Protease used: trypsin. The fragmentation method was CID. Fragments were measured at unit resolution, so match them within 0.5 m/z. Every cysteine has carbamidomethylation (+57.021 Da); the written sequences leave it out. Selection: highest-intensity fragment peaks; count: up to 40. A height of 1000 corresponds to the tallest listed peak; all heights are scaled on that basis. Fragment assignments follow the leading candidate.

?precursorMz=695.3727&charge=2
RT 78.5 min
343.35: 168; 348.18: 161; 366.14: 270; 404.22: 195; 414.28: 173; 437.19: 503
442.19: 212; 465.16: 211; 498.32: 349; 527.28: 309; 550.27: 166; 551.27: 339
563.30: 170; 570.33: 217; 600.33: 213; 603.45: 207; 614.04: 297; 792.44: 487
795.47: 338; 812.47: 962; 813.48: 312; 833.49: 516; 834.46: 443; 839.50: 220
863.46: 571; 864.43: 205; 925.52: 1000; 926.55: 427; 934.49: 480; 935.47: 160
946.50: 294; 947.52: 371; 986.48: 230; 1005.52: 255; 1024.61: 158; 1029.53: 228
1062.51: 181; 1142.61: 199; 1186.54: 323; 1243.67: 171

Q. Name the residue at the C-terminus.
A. Lysine (K).

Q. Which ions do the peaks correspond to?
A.
y4	498.32
y7	812.47
y8	925.52
y9	1024.61
y10^2	570.33
y11^2	614.04
b3	366.14
b4	465.16
b9	1029.53
b10	1142.61
b11	1243.67
y7-NH3	795.47
b3-H2O	348.18
a4	437.19
a5	550.27
y7 isotope	813.48
y8 isotope	926.55

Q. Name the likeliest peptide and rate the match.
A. YSDVIQSVHLTK [confident]

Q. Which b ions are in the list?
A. b3, b4, b9, b10 and b11.

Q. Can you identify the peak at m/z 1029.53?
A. The peak at m/z 1029.53 is b9: the first 9 residues (YSDVIQSVH), charge 1+.